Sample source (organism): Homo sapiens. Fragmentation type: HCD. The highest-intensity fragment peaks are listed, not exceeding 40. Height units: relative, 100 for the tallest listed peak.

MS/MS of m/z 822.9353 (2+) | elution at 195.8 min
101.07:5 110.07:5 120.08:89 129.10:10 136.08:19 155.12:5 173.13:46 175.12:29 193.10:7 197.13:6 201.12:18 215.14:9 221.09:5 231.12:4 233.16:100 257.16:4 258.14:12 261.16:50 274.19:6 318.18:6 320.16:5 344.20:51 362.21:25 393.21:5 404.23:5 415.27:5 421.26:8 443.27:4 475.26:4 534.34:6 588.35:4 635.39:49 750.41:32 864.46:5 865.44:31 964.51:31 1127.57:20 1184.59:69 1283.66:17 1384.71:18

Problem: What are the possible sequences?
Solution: FITVGYVDDTLFVR
ID confidence: firm

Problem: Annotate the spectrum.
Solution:
a2 233.16
imm F 120.08
y10 1184.59
b3-H2O 344.20
b2 261.16
y5 635.39
internal TV-CO 173.13
y6 750.41
y7 865.44
y8 964.51
y1 175.12
b3 362.21
y9 1127.57
imm Y 136.08
internal TV 201.12
y12 1384.71
y11 1283.66
internal TVG 258.14
internal IT 215.14
y3 421.26
internal GY-CO 193.10
internal IT-H2O 197.13
y2 274.19
y4 534.34
internal VGY 320.16
y3-NH3 404.23
internal GY 221.09
y2-NH3 257.16
b4-H2O 443.27

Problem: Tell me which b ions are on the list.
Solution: b2 and b3.

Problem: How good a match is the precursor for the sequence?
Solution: A theoretical m/z of 822.9352 puts the error at +0.1 ppm.

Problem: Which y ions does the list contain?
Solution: y1, y2, y3, y4, y5, y6, y7, y8, y9, y10, y11 and y12.